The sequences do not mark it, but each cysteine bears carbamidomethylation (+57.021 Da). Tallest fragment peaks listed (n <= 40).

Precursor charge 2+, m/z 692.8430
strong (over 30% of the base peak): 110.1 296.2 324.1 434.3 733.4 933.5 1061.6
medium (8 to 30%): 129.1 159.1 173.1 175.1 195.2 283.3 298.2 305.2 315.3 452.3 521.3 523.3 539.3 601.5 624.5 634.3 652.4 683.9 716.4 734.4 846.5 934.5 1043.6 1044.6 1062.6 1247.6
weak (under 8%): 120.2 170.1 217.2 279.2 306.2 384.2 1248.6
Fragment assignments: 175.1 [y1]; 523.3 [y4]; 733.4 [y6]; 846.5 [y7]; 933.5 [y8]; 1061.6 [y9]; 1247.6 [y10]; 624.5 [y10++]; 324.1 [b2]; 452.3 [b3]; 539.3 [b4]; 652.4 [b5]; 716.4 [y6-NH3]; 1043.6 [y9-H2O]; 1044.6 [y9-NH3]; 434.3 [b3-H2O]; 521.3 [b4-H2O]; 634.3 [b5-H2O]; 296.2 [a2]; 683.9 [precursor-H2O++]; 159.1 [immonium W]; 734.4 [y6 isotope]; 934.5 [y8 isotope]; 1062.6 [y9 isotope]; 1248.6 [y10 isotope]
Top hit: HWQSLPLSTCR
Confidence: 99%
Close rivals: nothing close
PTMs: only the fixed ones
Molecular formula: C60H93N19O17S
Precursor error: -0.2 ppm
Explained intensity: 77%
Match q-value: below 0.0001

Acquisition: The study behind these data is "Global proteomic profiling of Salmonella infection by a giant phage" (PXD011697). Derived from Salmonella phage SPN3US. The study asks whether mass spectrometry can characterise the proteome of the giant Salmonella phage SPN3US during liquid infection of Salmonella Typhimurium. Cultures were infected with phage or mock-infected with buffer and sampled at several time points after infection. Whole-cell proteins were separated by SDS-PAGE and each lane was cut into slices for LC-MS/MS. Conditions of this sample: material: cells; medium: M9CA medium with glucose. Enzymatic digestion was performed using trypsin. The mass spectrometer was Orbitrap Fusion Lumos. Fragment m/z values are accurate only to about 0.5.